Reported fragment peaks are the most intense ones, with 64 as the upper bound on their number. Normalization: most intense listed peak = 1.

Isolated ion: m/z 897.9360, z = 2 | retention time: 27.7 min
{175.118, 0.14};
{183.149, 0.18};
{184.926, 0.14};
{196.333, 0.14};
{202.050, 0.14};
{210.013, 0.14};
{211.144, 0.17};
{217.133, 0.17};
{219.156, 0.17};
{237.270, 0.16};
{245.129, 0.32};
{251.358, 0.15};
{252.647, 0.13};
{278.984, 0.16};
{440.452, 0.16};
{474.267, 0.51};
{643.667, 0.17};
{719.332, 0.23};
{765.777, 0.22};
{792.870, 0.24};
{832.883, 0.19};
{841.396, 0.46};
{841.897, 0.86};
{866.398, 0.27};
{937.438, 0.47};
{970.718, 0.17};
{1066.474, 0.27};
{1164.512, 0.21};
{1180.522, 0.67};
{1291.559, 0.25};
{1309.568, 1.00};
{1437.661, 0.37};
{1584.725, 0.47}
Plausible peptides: {"IPFKENEANYDEGLR": "99%"}
Modified residues: none
Calculated mass: 1793.8584 Da
Precursor error: -0.5 ppm
Share of listed intensity explained: 76%
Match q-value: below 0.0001
Species: Flavobacterium johnsoniae
Fragment annotation: {"175.12": "y1", "183.15": "a2", "211.14": "b2", "217.13": "int(PF-CO)", "245.13": "int(PF)", "474.27": "y4", "719.33": "y12++", "792.87": "y13++", "832.88": "y14-NH3++", "841.40": "y14++", "841.90": "y14++ isotope", "866.40": "y7", "937.44": "y8", "1066.47": "y9", "1180.52": "y10", "1291.56": "y11-H2O", "1309.57": "y11", "1437.66": "y12", "1584.73": "y13"}

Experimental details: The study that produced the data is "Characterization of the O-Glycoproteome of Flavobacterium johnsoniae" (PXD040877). Species sampled: Flavobacterium johnsoniae UW101. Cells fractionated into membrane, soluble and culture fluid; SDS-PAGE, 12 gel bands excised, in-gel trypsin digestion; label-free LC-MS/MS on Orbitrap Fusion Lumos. Experimental condition: strain: UW101; extract: SDS-PAGE gel bands, trypsin digest. The digestion used trypsin. Instrument = Orbitrap Fusion Lumos.